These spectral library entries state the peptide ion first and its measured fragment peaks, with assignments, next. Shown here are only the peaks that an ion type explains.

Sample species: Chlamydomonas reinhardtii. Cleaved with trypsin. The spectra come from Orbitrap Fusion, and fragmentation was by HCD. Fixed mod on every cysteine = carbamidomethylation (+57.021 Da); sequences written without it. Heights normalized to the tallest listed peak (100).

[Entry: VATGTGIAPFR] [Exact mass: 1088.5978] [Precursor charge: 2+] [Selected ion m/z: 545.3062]
m/z,intensity,Annotation
120.081,17,imm. F
143.118,50,a(2)
171.113,47,b(2)
175.119,19,y(1)
272.160,14,b(3)
402.214,14,y(3)-NH3
419.239,39,y(3)
451.248,29,y(9)-H2O 2+
486.766,17,y(10)-H2O 2+
487.267,18,y(10)-H2O 2+ M+1
490.277,100,y(4)
536.301,44,prec-H2O 2+
603.361,20,y(5)
660.382,81,y(6)
761.430,34,y(7)
818.452,88,y(8)
919.499,89,y(9)
990.535,22,y(10)
//
Assignment confidence: very high, 99%